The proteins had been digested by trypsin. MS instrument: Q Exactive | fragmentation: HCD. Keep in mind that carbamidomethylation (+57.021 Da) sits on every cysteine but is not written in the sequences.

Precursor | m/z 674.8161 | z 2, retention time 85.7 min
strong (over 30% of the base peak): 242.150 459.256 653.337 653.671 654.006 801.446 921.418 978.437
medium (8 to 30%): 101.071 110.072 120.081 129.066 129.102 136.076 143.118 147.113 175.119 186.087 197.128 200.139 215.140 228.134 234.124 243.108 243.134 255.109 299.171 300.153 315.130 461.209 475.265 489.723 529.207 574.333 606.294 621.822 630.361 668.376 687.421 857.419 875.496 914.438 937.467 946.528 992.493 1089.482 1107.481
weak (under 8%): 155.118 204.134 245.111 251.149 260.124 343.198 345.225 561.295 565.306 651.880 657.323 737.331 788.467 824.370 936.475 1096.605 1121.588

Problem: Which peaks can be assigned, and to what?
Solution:
147.113,y1 +K
459.256,y5
606.294,y6 +M[Oxidation]
737.331,y7 +M
824.370,y8 +S
921.418,y9 +P
461.209,y9++
978.437,y10 +G
489.723,y10++
1107.481,y11 +E
129.066,b2 +GA
242.150,b3 +L
129.102,y1-H2O
857.419,y9-CH4SO
914.438,y10-CH4SO
101.071,a2
300.153,int LEG

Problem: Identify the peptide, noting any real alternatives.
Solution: GALEGPSMM[Oxidation]PGGTK
Certainty: 95%

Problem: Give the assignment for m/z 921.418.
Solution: The signal at m/z 921.418 is annotated y9: the last 9 residues (PSMMPGGTK), charge 1+.